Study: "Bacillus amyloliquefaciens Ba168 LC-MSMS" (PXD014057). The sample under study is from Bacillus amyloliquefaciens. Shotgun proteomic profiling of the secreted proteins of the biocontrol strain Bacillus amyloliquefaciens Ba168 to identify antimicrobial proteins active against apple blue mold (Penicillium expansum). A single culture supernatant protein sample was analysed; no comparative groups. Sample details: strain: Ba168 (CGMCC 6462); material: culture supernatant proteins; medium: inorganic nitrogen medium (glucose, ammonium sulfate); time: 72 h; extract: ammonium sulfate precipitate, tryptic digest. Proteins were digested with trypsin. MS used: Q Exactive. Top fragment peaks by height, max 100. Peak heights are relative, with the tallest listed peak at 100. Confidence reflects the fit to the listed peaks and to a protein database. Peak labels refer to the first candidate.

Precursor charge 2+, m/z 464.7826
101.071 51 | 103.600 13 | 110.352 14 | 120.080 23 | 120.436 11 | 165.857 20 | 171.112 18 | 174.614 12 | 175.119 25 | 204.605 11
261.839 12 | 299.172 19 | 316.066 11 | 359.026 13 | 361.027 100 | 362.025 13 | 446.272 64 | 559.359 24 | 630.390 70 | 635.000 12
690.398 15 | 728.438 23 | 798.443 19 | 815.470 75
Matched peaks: 175.119 (y1+), 446.272 (y4+), 559.359 (y5+), 630.390 (y6+), 815.470 (y8+), 171.112 (b2+), 299.172 (b3+), 798.443 (y8-NH3+), 101.071 (Q immonium)
Top candidate: IGQAIGTIR
Match probability: 0.99
PTMs: none
Molecular formula: C40H73N13O12
Precursor mass error: +0.5 ppm
Precursor neutral mass: 927.551 Da